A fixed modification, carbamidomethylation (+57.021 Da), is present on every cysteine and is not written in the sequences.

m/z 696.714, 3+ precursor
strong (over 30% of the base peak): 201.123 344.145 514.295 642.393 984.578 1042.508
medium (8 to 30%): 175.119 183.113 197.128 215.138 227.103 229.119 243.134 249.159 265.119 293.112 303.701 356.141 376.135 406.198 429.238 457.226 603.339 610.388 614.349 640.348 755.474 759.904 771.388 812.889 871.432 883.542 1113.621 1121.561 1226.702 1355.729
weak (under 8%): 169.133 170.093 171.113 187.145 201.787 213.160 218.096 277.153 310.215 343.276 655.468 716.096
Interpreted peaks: 175.119 [y1], 514.295 [y4], 642.393 [y5], 755.474 [y6], 883.542 [y7], 984.578 [y8], 1113.621 [y9], 1226.702 [y10], 1355.729 [y11], 759.904 [y12 2+], 229.119 [b2], 344.145 [b3], 457.226 [b4], 201.123 [a2], 215.138 [int. EL-CO], 243.134 [int. EL], 249.159 [int. IY-CO], 265.119 [int. YE-CO], 277.153 [int. IY], 293.112 [int. YE], 406.198 [int. IYE]
Assignment: LDDIIYELETQIKPLER
Estimated probability: 99%
PTMs: none; Formula: C94H154N22O31; Calculated monoisotopic mass: 2087.1150 Da; Bonds covered: 13 of 16; Protein match: Chromosome partition protein Smc (smc, A0AAX1K2Y6); Protein's organism: Streptococcus mutans; Residues the ladder does not order: L1-D2, P14-E16
Looks chimeric with: TAKPVILEPM[Oxidation]MLVTITVPEENLGDVMGHVTAR, 5+, precursor 696.37. Ions: 610.388 [b6], 640.348 [y6], 771.388 [y7], 1042.508 [y10]

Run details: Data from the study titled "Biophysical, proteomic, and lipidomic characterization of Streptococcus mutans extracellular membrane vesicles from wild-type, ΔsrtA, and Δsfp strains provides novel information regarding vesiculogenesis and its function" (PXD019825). Species sampled: Streptococcus mutans serotype C. Protease: trypsin. Instrument | Q Exactive HF.